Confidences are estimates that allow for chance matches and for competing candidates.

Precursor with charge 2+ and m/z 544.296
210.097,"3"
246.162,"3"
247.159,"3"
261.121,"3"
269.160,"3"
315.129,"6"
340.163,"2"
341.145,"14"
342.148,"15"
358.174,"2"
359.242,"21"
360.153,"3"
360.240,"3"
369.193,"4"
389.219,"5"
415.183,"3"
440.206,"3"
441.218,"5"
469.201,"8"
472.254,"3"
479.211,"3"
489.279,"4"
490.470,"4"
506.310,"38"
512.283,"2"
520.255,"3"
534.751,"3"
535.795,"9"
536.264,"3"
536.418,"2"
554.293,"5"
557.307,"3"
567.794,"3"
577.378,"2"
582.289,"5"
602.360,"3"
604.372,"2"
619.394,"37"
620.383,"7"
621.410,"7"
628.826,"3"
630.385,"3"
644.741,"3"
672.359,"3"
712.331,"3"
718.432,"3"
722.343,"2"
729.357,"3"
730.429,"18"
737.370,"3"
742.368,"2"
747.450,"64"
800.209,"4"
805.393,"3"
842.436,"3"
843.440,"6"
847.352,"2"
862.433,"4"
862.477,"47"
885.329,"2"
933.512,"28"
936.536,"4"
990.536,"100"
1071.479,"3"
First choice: PGADQLFLAR
Estimated probability: 99%
Competing matches: none in contention
Modified residues: none
Formula: C49H78N14O14
Calculated monoisotopic mass: 1086.5822 Da
Backbone bonds with an ion: 8 of 9
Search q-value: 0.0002
Measured neutral mass: 1086.577 Da
Specificity: one end was not made by the enzyme
Assignments: y9 (990.536), y6 (747.450), y7 (862.477), y4 (506.310), y5 (619.394), y8 (933.512), y3 (359.242), y6-NH3 (730.429), b4 (341.145), b5 (469.201), int ADQ (315.129), b6 (582.289), a6 (554.293), int QLF (389.219), y4-NH3 (489.279), y5-NH3 (602.360), b7 (729.357), b8 (842.436), b7-NH3 (712.331)

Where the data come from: The sample material stems from Adineta vaga. Protease used: trypsin. MS instrument: timsTOF Pro.